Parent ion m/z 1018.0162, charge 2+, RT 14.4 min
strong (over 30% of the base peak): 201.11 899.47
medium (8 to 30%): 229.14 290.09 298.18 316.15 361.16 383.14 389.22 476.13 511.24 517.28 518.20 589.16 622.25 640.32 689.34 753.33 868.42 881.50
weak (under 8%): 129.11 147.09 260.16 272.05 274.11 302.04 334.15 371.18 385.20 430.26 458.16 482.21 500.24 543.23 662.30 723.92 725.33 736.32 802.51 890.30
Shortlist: {"DISSDAFTALDPLGDKEIK": 0.99}
Modifications: none
Chemical formula: C89H143N21O33
Monoisotopic mass: 2034.0157 Da
Intensity explained: 63%
Bonds covered: 12 of 18
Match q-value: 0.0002
Order not fixed by the main ion series: D1-I2, S4-D5, T8-D11, G14-D15
Annotated peaks: 129.11 [y1-H2O]; 147.09 [y1]; 201.11 [a2]; 229.14 [b2]; 260.16 [y2]; 298.18 [b3-H2O]; 316.15 [b3]; 371.18 [y3-H2O]; 385.20 [b4-H2O]; 389.22 [y3]; 517.28 [y4]; 518.20 [b5]; 589.16 [b6]; 689.34 [y6]; 723.92 [y13 2+]; 736.32 [b7]; 802.51 [y7]; 881.50 [y8-H2O]; 890.30 [b9-H2O]; 899.47 [y8]

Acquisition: The sample was digested using trypsin. Measured on Orbitrap Fusion Lumos. The fragment scans are low resolution (about ±0.5 m/z).